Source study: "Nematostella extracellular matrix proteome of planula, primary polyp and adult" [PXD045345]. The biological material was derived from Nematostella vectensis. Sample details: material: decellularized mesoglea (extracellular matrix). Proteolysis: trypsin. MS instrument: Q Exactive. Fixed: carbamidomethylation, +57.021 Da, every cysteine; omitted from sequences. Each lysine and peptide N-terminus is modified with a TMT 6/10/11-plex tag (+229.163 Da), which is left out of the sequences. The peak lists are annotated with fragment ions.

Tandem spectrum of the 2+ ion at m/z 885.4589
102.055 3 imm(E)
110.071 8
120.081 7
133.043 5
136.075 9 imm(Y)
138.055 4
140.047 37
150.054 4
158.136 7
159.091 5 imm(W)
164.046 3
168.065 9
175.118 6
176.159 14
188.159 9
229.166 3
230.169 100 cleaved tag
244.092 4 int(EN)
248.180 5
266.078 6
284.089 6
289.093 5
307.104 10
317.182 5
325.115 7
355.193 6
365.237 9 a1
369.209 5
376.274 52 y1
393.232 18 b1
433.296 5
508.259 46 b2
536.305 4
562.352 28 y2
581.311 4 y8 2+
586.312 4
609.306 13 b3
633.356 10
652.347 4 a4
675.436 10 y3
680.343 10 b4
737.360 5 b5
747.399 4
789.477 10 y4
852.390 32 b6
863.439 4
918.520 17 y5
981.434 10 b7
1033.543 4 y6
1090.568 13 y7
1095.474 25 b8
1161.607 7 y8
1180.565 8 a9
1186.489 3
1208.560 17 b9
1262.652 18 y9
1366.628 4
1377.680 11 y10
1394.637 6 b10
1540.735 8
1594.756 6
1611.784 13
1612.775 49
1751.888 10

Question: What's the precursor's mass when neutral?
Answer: 1768.903 Da, from (m/z − 1.00728) × 2.

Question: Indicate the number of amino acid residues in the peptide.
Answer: Length: 11 residues.

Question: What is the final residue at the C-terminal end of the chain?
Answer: Lysine (K)

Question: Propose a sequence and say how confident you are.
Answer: YDTAGDENLWK
Estimated probability: 0.99
Other candidates: nothing close

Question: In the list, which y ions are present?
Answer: y1, y2, y3, y4, y5, y6, y7, y8, y9 and y10.

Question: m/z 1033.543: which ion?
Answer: The annotation at m/z 1033.543 is y6, which stands for the last 6 residues (DENLWK), charge 1+.

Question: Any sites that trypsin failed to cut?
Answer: The peptide contains none.

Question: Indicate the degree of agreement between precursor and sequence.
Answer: Taking 885.4592 as the calculated m/z, the error equals -0.3 ppm.